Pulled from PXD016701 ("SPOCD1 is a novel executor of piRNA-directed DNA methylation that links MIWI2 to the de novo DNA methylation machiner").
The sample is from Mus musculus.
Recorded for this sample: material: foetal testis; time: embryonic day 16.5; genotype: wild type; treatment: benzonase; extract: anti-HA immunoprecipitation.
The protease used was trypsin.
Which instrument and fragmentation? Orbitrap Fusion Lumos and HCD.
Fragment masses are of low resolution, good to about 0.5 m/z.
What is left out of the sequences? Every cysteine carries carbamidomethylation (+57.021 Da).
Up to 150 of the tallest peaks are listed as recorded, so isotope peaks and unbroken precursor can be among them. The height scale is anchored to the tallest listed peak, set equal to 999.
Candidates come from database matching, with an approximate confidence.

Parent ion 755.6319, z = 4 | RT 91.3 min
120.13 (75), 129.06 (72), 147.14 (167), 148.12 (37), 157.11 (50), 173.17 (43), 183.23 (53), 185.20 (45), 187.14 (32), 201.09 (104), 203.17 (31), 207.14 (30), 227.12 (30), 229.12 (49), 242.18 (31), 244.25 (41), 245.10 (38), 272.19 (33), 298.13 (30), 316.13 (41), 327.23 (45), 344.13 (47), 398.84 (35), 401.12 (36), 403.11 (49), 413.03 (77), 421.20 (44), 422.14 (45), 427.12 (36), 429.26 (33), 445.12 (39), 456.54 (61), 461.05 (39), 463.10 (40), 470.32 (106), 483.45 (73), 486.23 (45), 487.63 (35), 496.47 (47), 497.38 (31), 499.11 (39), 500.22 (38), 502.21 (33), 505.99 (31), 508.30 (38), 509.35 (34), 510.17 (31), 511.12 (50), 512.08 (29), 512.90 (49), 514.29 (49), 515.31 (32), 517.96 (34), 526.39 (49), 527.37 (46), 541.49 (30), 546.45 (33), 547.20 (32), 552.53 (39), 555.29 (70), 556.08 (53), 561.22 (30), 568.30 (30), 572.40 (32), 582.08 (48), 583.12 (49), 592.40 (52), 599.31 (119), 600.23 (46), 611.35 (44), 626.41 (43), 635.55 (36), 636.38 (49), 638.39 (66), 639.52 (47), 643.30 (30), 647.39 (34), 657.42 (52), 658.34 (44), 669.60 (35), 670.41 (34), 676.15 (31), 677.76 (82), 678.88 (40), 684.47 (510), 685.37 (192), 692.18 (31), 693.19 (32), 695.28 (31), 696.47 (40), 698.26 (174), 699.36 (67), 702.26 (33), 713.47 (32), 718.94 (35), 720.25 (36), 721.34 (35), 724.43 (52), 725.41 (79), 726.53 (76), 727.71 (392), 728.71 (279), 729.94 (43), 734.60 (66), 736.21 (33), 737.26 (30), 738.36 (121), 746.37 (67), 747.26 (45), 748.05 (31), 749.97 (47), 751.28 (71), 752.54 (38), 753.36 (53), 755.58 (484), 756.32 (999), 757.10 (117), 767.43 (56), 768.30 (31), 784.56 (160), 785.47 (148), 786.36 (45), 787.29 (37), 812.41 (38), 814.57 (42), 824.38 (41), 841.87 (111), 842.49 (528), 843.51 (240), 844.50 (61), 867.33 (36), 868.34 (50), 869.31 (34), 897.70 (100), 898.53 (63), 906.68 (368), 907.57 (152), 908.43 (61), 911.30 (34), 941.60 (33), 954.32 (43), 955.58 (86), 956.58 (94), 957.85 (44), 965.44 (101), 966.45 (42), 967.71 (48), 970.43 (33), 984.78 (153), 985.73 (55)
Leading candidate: LRETVVSGPLGVEDISPSMSPDDKSFTR
Certainty: very high
Modifications: none; Molecular formula: C129H211N35O46S; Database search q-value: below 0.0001; Source protein: TP53-binding protein 1 (Trp53bp1, A0A5H1ZRL7); Taxon: Mus musculus; Measured neutral mass: 3018.498 Da
Marked peaks: 120.13 = immonium F, 157.11 = y1-H2O+, 242.18 = a2+, 470.32 = b9++, 555.29 = b11++, 592.40 = y10++, 599.31 = b5+, 600.23 = b5+ 13C, 638.39 = y5+, 684.47 = y12++, 698.26 = b6+, 699.36 = b6+ 13C, 727.71 = y13++, 753.36 = y6+, 767.43 = b7-H2O+, 768.30 = b7-H2O+ 13C, 784.56 = y14++, 841.87 = y15++, 842.49 = b8+, 843.51 = b8+ 13C, 868.34 = y7+, 869.31 = y7+ 13C, 906.68 = y16++, 965.44 = y8+, 966.45 = y8+ 13C, 984.78 = b19++ or y18++